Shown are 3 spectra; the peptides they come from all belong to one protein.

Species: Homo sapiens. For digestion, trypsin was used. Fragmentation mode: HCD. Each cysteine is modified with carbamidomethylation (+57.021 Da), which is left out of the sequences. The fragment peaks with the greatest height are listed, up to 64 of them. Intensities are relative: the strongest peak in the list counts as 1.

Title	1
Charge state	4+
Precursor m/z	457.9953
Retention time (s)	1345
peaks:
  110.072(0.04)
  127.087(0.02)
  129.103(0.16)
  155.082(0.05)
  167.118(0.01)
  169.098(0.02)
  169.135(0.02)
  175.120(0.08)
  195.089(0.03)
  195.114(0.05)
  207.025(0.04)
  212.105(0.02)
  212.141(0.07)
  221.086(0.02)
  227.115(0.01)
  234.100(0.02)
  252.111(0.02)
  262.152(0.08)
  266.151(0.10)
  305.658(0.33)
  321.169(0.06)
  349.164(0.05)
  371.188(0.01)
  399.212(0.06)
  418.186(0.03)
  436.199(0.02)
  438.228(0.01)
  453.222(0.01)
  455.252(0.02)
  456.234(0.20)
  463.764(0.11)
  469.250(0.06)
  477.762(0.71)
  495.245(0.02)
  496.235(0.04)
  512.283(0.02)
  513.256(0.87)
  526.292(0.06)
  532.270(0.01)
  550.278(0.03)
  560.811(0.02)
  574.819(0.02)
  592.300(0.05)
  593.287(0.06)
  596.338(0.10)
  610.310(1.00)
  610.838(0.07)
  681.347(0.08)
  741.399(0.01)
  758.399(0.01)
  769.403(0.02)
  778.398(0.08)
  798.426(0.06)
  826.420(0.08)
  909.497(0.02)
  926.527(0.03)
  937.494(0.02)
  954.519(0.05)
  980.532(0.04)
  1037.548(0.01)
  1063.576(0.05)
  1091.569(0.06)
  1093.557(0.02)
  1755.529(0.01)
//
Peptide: KGAGNSSRPVPPAPGGHSR
Confidence: 99%
Fragment annotation: 110.072 = Imm-H | 127.087 = internal PG-CO | 155.082 = internal PG | 167.118 = internal PP-CO | 169.098 = b2-NH3 | 175.120 = y1 | 195.089 = internal GH | 195.114 = internal PP | 212.105 = internal PGG | 252.111 = internal GGH | 262.152 = y2 | 266.151 = internal PPA | 305.658 = y6^2+ | 349.164 = internal PGGH | 371.188 = b8-NH3^2+ | 399.212 = y3 | 436.199 = internal PGGHS | 438.228 = y9^2+ | 456.234 = y4 | 469.250 = b10-NH3^2+ | 477.762 = b10^2+ | 495.245 = y5-H2O | 496.235 = y5-NH3 | 513.256 = y5 | 526.292 = b11^2+ | 574.819 = b12^2+ | 592.300 = y6-H2O | 593.287 = y6-NH3 | 610.310 = y6 | 681.347 = y7 | 758.399 = b8 | 778.398 = y8 | 926.527 = a10 | 937.494 = b10-NH3 | 954.519 = b10

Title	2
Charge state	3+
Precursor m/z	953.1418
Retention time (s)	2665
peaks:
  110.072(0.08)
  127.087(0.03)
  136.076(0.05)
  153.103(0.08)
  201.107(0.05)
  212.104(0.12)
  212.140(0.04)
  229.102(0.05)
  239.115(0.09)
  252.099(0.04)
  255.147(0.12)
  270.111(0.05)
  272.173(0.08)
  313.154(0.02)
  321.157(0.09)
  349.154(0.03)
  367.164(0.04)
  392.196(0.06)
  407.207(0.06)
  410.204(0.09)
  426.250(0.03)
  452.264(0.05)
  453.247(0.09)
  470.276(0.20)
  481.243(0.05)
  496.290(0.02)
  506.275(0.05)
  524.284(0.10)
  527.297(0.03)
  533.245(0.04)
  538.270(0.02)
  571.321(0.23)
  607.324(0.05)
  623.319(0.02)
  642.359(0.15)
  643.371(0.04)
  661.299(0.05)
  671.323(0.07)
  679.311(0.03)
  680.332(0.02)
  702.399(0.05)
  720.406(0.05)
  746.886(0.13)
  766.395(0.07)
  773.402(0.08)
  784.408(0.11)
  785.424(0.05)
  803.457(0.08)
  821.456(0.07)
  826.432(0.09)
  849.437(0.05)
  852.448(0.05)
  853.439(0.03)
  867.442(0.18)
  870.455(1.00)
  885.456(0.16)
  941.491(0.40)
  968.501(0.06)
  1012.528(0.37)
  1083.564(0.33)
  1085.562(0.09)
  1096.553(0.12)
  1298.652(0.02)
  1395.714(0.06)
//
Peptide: HTSVVM(ox)LTPNPDGPPSQAAAPMATPTPR
Confidence: 99%
Fragment annotation: 110.072 = Imm-H | 201.107 = internal PM-CO | 212.104 = internal PN | 229.102 = internal PM | 239.115 = b2 | 255.147 = y2-NH3 | 270.111 = internal PDG | 272.173 = y2 | 313.154 = internal TPN | 367.164 = internal PDGP | 407.207 = b4-H2O | 410.204 = internal TPNP | 452.264 = y4-H2O | 453.247 = y4-NH3 | 470.276 = y4 | 481.243 = internal PPSQA | 496.290 = a5 | 506.275 = b5-H2O | 524.284 = b5 | 571.321 = y5 | 607.324 = b6-CH4SO | 642.359 = y6 | 671.323 = b6 | 720.406 = b7-CH4SO | 746.886 = y15^2+ | 766.395 = b7-H2O | 773.402 = y7 | 784.408 = b7 | 821.456 = b8-CH4SO | 852.448 = y8-H2O | 867.442 = b8-H2O | 870.455 = y8 | 885.456 = b8 | 941.491 = y9 | 1012.528 = y10 | 1083.564 = y11 | 1096.553 = b10 | 1298.652 = y13 | 1395.714 = y14

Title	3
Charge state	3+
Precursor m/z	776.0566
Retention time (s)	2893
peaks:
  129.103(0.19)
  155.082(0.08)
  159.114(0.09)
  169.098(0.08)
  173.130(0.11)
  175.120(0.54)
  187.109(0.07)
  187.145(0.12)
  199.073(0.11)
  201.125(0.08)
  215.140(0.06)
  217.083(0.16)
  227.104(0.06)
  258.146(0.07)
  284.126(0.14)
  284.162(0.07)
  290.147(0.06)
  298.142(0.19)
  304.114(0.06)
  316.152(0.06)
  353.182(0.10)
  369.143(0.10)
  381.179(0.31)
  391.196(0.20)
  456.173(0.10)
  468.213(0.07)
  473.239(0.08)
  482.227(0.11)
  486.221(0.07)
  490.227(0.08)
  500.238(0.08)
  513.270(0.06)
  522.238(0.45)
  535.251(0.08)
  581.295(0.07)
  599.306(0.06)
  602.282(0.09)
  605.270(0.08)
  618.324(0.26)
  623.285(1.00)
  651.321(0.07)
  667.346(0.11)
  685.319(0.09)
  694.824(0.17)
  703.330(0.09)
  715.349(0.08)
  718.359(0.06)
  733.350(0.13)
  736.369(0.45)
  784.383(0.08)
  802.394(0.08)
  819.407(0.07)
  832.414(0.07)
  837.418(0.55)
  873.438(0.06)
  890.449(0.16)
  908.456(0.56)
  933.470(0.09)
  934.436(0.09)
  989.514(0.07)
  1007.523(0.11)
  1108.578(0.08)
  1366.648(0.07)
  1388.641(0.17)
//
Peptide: VSESTISGAKEETVATLTMTDR
Confidence: 99%
Fragment annotation: 159.114 = a2 | 169.098 = b2-H2O | 173.130 = internal IS-CO | 175.120 = y1 | 187.109 = b2 | 187.145 = internal TI-CO | 199.073 = internal SE-H2O | 201.125 = internal IS | 215.140 = internal TI | 217.083 = internal SE | 258.146 = internal KE | 290.147 = y2 | 298.142 = b3-H2O | 304.114 = internal SES | 316.152 = b3 | 391.196 = y3 | 486.221 = b5-H2O | 522.238 = y4 | 599.306 = b6-H2O | 605.270 = y5-H2O | 623.285 = y5 | 651.321 = b13-H2O^2+ | 718.359 = y6-H2O | 736.369 = y6 | 819.407 = y7-H2O | 832.414 = b9 | 837.418 = y7 | 890.449 = y8-H2O | 908.456 = y8 | 989.514 = y9-H2O | 1007.523 = y9 | 1108.578 = y10 | 1366.648 = y12

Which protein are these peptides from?
Transmembrane protein 108 (TMEM108, Q6UXF1).

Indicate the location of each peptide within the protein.
HTSVVMLTPNPDGPPSQAAAPMATPTPR (60-87), KGAGNSSRPVPPAPGGHSR (174-192), VSESTISGAKEETVATLTMTDR (392-413).

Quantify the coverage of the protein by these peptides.
Coverage = 69/575 residues = 12%.